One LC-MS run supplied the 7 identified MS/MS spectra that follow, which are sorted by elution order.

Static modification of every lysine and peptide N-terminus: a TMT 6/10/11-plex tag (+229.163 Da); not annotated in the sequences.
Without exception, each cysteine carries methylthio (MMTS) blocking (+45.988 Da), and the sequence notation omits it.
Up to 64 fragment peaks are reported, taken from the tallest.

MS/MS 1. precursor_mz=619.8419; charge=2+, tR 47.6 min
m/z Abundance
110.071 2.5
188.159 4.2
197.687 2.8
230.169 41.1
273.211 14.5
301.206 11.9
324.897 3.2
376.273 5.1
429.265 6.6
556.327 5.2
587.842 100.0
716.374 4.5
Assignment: AQSAEM(ox)K 99%
Formula: C46[13C]8H93N11[15N]2O17S
Bond coverage: 4 of 6
Precursor neutral mass: 1237.669 Da
Assignments: {"230.169": "intact tag", "273.211": "a1", "301.206": "b1", "376.273": "y1", "429.265": "b2", "587.842": "prec-64^2", "716.374": "b5"}

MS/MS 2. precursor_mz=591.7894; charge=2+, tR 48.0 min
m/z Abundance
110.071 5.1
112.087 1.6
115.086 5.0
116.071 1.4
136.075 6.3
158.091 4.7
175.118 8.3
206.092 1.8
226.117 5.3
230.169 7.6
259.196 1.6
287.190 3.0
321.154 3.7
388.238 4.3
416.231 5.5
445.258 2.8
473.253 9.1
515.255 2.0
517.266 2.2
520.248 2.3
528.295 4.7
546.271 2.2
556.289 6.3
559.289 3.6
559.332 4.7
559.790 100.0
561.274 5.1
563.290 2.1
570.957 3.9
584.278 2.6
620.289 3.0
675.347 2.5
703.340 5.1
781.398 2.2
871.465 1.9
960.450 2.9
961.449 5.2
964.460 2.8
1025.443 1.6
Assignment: GEGM(ox)PQYR 99%
Formula: C47[13C]4H80N13[15N]O16S
Bond coverage: 5 of 7
Precursor neutral mass: 1181.564 Da
Assignments: {"112.087": "R-17 immonium", "136.075": "Y immonium", "158.091": "y1-17", "175.118": "y1", "230.169": "intact tag", "259.196": "a1", "287.190": "b1", "321.154": "y2-17", "388.238": "a2", "416.231": "b2", "445.258": "a3", "473.253": "b3", "556.289": "b4-64", "559.790": "prec-64^2", "563.290": "y4", "620.289": "b4", "781.398": "b6-64"}

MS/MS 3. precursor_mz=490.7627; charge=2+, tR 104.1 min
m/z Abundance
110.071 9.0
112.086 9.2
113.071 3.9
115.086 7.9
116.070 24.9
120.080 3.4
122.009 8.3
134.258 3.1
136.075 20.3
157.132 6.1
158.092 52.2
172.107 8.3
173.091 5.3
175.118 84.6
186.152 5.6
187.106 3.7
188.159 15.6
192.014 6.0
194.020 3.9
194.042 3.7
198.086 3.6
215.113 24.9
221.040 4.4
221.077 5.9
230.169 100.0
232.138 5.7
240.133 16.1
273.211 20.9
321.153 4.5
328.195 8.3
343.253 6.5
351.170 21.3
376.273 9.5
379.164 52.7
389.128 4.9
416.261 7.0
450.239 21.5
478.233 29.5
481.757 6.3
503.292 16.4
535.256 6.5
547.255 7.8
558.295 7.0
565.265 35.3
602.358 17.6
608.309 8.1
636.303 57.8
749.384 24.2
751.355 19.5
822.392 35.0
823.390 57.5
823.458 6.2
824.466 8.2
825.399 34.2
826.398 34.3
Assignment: CVSALGR 99%
Formula: C37[13C]4H74N11[15N]O11S2
Bond coverage: 6 of 6
Precursor neutral mass: 979.511 Da
Assignments: {"112.086": "R-17 immonium", "158.092": "y1-17", "175.118": "y1", "187.106": "int. VS", "215.113": "y2-17", "230.169": "intact tag", "232.138": "y2", "328.195": "y3-17", "351.170": "a1", "379.164": "b1", "416.261": "y4", "450.239": "a2", "478.233": "b2", "481.757": "prec-18^2", "503.292": "y5", "547.255": "b3-18", "565.265": "b3", "602.358": "y6", "608.309": "a4", "636.303": "b4", "749.384": "b5"}

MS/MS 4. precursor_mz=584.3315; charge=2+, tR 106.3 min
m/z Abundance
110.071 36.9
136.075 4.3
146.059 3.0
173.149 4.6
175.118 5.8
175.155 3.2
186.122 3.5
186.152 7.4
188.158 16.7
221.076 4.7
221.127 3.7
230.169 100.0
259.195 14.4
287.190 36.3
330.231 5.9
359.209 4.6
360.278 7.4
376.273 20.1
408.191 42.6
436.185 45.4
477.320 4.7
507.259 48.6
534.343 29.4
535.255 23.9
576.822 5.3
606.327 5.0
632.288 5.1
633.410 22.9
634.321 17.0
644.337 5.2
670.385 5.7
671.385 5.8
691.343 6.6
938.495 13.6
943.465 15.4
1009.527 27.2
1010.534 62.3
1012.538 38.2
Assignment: GCVVGTK 99%
Formula: C44[13C]8H92N10[15N]2O13S2
Bond coverage: 6 of 6
Precursor neutral mass: 1166.648 Da
Assignments: {"230.169": "intact tag", "259.195": "a1", "287.190": "b1", "376.273": "y1", "408.191": "a2", "436.185": "b2", "477.320": "y2", "507.259": "a3", "534.343": "y3", "535.255": "b3", "606.327": "a4", "633.410": "y4", "634.321": "b4", "691.343": "b5"}

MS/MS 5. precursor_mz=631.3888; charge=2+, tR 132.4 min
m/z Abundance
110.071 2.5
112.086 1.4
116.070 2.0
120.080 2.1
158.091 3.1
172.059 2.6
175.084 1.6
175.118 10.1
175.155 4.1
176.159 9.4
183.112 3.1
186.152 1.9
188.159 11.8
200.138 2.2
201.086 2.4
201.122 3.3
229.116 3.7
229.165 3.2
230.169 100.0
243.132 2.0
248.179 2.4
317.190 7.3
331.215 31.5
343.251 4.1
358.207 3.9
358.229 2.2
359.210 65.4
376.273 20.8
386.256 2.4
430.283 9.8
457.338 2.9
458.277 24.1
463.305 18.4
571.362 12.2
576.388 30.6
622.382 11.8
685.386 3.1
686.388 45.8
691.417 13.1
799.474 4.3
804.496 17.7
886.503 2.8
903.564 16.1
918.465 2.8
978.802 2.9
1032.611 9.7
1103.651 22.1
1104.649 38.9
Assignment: EVLDISK 99%
Formula: C51[13C]8H102N10[15N]2O17
Bond coverage: 6 of 6
Precursor neutral mass: 1260.763 Da
Assignments: {"183.112": "int. IS-18", "201.122": "int. IS", "229.116": "int. LD", "230.169": "intact tag", "331.215": "a1", "359.210": "b1", "376.273": "y1", "430.283": "a2", "458.277": "b2", "463.305": "y2", "571.362": "b3", "576.388": "y3", "622.382": "prec-18^2", "686.388": "b4", "691.417": "y4", "799.474": "b5", "804.496": "y5", "886.503": "b6", "903.564": "y6"}

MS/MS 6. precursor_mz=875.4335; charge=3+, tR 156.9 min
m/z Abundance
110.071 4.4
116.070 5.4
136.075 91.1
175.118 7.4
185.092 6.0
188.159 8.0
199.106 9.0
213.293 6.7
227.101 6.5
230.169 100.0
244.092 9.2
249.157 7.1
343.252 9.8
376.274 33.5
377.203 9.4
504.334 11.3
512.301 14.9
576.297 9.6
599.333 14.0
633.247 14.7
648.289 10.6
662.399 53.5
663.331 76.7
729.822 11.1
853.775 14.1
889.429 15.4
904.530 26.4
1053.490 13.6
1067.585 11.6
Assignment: M(ox)QASPEYQDYVYLEGTQK 99%
Formula: C111[13C]8H180N24[15N]2O38S
Bond coverage: 9 of 17
Precursor neutral mass: 2623.279 Da
Assignments: {"136.075": "Y immonium", "185.092": "int. SP", "199.106": "int. PE-28", "227.101": "int. PE", "230.169": "intact tag", "244.092": "int. QD", "376.274": "y1", "377.203": "b1", "504.334": "y2", "512.301": "b3-64", "576.297": "b3", "599.333": "b4-64", "633.247": "int. PEYQD", "662.399": "y4", "663.331": "b4", "889.429": "b6", "904.530": "y6", "1067.585": "y7"}

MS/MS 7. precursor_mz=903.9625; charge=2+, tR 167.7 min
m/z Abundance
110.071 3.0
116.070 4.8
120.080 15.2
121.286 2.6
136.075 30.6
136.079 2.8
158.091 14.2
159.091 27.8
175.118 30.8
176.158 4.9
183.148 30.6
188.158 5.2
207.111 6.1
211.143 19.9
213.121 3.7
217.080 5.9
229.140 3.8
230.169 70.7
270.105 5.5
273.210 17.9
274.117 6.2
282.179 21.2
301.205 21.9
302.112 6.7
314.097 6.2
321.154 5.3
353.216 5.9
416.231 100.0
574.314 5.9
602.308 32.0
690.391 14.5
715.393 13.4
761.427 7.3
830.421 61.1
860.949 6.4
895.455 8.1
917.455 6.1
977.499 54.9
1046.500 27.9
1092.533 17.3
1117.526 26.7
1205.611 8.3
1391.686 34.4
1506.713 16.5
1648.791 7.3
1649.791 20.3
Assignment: ADWLDSEAPLAAYR 99%
Formula: C79[13C]4H124N19[15N]O25
Bond coverage: 9 of 13
Source protein: Peroxisomal acyl-coenzyme A oxidase 3 (Acox3, Q63448)
Precursor neutral mass: 1805.910 Da
Assignments: {"136.075": "Y immonium", "158.091": "y1-17", "159.091": "W immonium", "175.118": "y1", "183.148": "int. PL-28", "211.143": "int. PL", "217.080": "int. SE", "230.169": "intact tag", "273.210": "a1", "274.117": "int. DW-28", "282.179": "int. APL", "301.205": "b1", "302.112": "int. DW", "321.154": "y2-17", "353.216": "int. APLA", "416.231": "b2", "574.314": "a3", "602.308": "b3", "690.391": "y6", "715.393": "b4", "761.427": "y7", "830.421": "b5", "895.455": "prec-17^2", "917.455": "b6", "977.499": "y9", "1046.500": "b7", "1092.533": "y10", "1117.526": "b8", "1205.611": "y11", "1391.686": "y12", "1506.713": "y13"}

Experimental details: Organisms in this study: Mus musculus and Rattus norvegicus. Enzyme used for proteolysis: trypsin. Instrument used: Q Exactive HF.